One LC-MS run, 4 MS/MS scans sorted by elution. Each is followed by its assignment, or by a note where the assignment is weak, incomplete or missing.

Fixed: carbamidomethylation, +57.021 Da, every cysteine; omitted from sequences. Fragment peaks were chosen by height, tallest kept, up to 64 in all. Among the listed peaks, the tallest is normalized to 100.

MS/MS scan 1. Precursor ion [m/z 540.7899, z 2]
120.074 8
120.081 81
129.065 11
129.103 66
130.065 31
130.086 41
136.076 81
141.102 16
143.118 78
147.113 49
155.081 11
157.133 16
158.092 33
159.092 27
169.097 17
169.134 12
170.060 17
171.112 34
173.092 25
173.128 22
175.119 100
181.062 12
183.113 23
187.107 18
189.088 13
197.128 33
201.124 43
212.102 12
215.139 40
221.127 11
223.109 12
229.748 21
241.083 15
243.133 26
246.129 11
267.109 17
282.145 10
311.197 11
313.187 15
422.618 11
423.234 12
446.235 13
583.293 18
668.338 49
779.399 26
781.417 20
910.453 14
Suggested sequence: GLEISGTFTR (prob. 80%)
Measured neutral mass: 1079.565 Da
Explained peaks: y1 175.119 | F immonium 120.081 | a2 143.118 | y6 668.338 | b2 171.112 | y1-17 158.092 | y7 781.417 | y8 910.453 | y3 423.234 | b3-18 282.145

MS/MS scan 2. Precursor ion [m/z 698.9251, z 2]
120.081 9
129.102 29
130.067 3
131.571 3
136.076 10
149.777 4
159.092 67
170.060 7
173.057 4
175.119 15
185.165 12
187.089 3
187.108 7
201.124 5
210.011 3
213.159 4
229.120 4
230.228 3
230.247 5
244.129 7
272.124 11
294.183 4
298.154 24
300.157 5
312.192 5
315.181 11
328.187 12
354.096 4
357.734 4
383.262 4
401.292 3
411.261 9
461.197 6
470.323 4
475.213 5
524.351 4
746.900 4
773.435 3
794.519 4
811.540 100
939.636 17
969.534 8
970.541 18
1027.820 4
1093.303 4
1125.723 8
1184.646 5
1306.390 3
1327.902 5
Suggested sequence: DGVWKPTLVILR (prob. 90%)
Calculated mass: 1395.8238 Da
Precursor mass error: +8.5 ppm
Explained intensity: 57%
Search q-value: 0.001
Protein: Actin-related protein 2/3 complex subunit 1A (ARPC1A, Q92747)
Location: 83-94
Species: Homo sapiens
Measured neutral mass: 1395.836 Da
Residues the ladder does not order: D1-G2, P6-V9
Explained peaks: y7 811.540 | W immonium 159.092 | y8 939.636 | y1 175.119 | int(LV-28) 185.165 | b3 272.124 | int(WK) 315.181 | int(PTLV) 411.261 | y9 1125.723 | a3 244.129 | int(PTL) 312.192 | y7-17 794.519 | int(PTL-18) 294.183 | y8(2+) 470.323 | int(LV) 213.159 | b2 173.057 | y3 401.292

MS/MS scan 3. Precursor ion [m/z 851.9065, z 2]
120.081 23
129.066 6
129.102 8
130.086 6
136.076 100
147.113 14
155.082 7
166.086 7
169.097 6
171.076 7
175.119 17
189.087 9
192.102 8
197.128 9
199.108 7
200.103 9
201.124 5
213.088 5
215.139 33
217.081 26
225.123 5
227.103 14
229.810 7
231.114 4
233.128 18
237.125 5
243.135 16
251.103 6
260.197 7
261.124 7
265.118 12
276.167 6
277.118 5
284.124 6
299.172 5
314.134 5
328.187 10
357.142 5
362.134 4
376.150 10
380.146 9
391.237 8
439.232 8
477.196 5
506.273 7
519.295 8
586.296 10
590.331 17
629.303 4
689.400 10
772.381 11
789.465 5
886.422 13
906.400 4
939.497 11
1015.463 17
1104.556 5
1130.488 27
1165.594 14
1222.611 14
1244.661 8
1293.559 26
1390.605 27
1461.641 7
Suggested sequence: TDYTGPESYVAQMIK (prob. 99%)
Calculated mass: 1701.7920 Da
Precursor mass error: +3.8 ppm
Explained intensity: 39%
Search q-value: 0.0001
Protein: Inositol 1,4,5-trisphosphate-gated calcium channel ITPR3 (ITPR3, Q14573)
Location: 2581-2595
Species: Homo sapiens
Measured neutral mass: 1701.798 Da
Residues the ladder does not order: T1-D2, P6-E7, S8-Y9
Explained peaks: Y immonium 136.076 | b2 217.081 | y5 590.331 | y10 1165.594 | y1 147.113 | y11 1222.611 | y8 939.497 | y6 689.400 | a2 189.087 | b3 380.146 | y4 519.295 | y3 391.237 | y1-18 129.102 | y2 260.197 | y1-17 130.086 | int(GPE) 284.124 | int(VAQ) 299.172 | int(PESY) 477.196 | int(PES) 314.134 | b3-18 362.134
Another precursor seems to contribute: ELAPYDENWFYTR (2+, m/z 852.39): y1 175.119 | b2 243.135 | y2 276.167 | y3 439.232 | y4 586.296 | y5 772.381 | y6 886.422 | y7 1015.463 | y8 1130.488 | y9 1293.559 | y10 1390.605 | y11 1461.641

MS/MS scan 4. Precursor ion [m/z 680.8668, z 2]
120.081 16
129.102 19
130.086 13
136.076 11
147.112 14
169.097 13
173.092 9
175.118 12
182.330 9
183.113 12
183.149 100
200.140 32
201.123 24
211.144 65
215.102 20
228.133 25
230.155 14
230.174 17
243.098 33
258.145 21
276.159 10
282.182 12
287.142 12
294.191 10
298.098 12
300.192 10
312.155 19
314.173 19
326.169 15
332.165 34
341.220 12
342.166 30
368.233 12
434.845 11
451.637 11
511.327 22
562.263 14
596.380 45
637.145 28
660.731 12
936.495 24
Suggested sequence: VDPLVSLMMVEK (prob. 85%)
Calculated mass: 1359.7142 Da
Precursor mass error: +3.6 ppm
Explained intensity: 15%
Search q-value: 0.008
Protein: 26S proteasome regulatory subunit 8 (PSMC5, P62195)
Location: 131-142
Species: Homo sapiens
Measured neutral mass: 1359.719 Da
Residues the ladder does not order: V1-D2, V5-E11
Explained peaks: y8 936.495 | y2-18 258.145 | b2 215.102 | b3 312.155 | y1-18 129.102 | y1 147.112 | y1-17 130.086

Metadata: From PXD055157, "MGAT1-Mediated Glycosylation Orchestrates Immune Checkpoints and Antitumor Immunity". The specimen is from Homo sapiens. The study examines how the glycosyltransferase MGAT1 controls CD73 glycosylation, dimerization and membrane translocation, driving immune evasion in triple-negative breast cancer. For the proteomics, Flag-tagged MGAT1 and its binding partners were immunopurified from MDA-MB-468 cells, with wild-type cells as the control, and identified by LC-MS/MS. NP-40 lysis, anti-Flag M2 immunopurification, 3×Flag peptide elution, on-bead LysC/trypsin digestion, HLB desalting; Evosep LC on CSH C18 column, Q Exactive Plus DDA (top 20, HCD). The sample: strain: MDA-MB-468; material: cell lysate; extract: anti-Flag immunopurification, on-bead digest. The proteins had been digested by trypsin. Acquired on Q Exactive Plus with HCD.